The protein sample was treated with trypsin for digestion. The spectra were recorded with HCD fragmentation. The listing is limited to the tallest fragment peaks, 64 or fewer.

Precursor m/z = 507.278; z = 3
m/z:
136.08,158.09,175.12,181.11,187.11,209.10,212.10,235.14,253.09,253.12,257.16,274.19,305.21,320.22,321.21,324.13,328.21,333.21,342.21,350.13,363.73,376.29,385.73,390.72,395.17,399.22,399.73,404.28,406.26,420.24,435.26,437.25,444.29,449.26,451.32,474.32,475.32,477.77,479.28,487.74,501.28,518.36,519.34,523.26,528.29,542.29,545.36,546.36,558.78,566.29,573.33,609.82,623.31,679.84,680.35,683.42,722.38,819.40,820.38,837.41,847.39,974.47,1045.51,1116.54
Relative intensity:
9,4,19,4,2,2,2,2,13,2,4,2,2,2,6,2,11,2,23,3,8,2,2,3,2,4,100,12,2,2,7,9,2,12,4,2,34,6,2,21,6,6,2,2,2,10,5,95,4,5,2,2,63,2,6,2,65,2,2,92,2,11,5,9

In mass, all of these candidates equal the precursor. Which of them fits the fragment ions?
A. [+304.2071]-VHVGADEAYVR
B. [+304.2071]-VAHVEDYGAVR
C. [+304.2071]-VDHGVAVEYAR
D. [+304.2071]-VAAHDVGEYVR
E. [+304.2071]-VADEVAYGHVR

D; [+304.2071]-VAAHDVGEYVR.

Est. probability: 0.99
Identified fragments: Y immonium (136.08), y1-NH3 (158.09), y1 (175.12), int. AH-CO (181.11), int. AH (209.10), int. HD (253.09), y2-NH3 (257.16), y2 (274.19), cleaved tag (305.21), int. AHD (324.13), b4-H2O(2+) (333.21), b4(2+) (342.21), int. GEY (350.13), a1 (376.29), b5-H2O(2+) (390.72), int. AAHD (395.17), b5(2+) (399.73), b1 (404.28), y3 (437.25), b6(2+) (449.26), b2 (475.32), b7(2+) (477.77), y8(2+) (487.74), precursor-H2O(3+) (501.28), a3 (518.36), y9(2+) (523.26), b8(2+) (542.29), b3 (546.36), y10(2+) (558.78), y4 (566.29), y5 (623.31), b4 (683.42), y6 (722.38), y7-H2O (819.40), y7-NH3 (820.38), y7 (837.41), y8 (974.47), y9 (1045.51), y10 (1116.54)